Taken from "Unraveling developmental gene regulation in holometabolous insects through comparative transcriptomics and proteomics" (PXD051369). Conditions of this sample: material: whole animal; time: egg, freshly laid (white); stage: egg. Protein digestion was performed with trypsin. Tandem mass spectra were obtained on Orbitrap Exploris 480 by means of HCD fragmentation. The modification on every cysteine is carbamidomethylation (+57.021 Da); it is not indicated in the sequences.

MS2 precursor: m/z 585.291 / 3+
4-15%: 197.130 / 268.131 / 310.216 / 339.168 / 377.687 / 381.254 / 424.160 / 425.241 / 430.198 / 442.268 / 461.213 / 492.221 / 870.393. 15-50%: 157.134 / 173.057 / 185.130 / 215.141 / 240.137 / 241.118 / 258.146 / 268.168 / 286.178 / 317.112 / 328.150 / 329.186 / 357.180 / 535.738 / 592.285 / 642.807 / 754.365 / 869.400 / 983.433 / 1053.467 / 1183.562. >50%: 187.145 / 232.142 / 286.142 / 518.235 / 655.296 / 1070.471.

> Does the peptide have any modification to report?
The answer is no.

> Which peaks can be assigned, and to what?
232.142 y2 +GR, 461.213 y4 +ND, 518.235 y5 +G, 655.296 y6 +H, 328.150 y6++, 754.365 y7 +V, 377.687 y7++, 869.400 y8 +D, 983.433 y9 +N, 492.221 y9++, 1070.471 y10 +S, 535.738 y10++, 1183.562 y11 +L, 592.285 y11++, 642.807 y12++ +T, 173.057 b2 +DG, 286.142 b3 +L, 357.180 b4 +A, 268.131 b3-H2O, 339.168 b4-H2O, 258.146 a3, 329.186 a4, 157.134 internal LA-CO, 185.130 internal LA, 187.145 internal LT-CO, 197.130 internal LT-H2O, 215.141 internal LT, 268.168 internal ALT-H2O, 286.178 internal ALT, 317.112 internal SND, 424.160 internal HGND, 430.198 internal LSND

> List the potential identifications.
DGLALTLSNDVHGNDGR (0.99)

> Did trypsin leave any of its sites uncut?
The peptide contains none.

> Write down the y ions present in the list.
y2, y4, y5, y6, y7, y8, y9, y10, y11 and y12.